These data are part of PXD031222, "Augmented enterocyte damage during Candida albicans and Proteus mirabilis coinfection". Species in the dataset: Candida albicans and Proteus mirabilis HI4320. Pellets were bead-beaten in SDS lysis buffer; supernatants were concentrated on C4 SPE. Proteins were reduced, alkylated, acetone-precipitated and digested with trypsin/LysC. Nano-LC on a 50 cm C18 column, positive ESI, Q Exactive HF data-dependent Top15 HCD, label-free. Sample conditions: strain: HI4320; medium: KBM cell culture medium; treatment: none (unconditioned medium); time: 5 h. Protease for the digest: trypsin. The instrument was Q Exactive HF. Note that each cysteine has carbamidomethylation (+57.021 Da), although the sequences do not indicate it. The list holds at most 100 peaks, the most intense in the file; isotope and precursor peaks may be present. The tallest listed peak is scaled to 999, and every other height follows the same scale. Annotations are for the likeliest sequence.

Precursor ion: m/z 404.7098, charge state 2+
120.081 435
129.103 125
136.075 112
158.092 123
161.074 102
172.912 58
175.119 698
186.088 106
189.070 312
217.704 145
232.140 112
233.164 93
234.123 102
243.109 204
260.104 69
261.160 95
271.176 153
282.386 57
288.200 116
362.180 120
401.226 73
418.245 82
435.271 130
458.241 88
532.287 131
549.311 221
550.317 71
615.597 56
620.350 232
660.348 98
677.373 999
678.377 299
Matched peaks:
| m/z | ion |
|---|---|
| 677.37 | y6 |
| 175.12 | y1 |
| 120.08 | imm. F |
| 189.07 | b2 |
| 678.38 | y6 isotope |
| 620.35 | y5 |
| 549.31 | y4 |
| 243.11 | int GAN |
| 271.18 | y2-17 |
| 532.29 | y4-17 |
| 435.27 | y3 |
| 158.09 | y1-17 |
| 288.20 | y2 |
| 186.09 | int AN |
| 161.07 | a2 |
| 660.35 | y6-17 |
| 261.16 | int FL |
| 233.16 | int FL-28 |
| 418.25 | y3-17 |
| 550.32 | y4 isotope |
| 260.10 | b3 |
Proposed peptide: MGANFLR
How sure: 0.99
Formula: C35H57N11O9S
Monoisotopic mass: 807.4061 Da
Bond coverage: 6 of 6
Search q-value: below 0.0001
Species: Proteus mirabilis
Precursor neutral mass: 807.405 Da
Residues the ladder does not order: none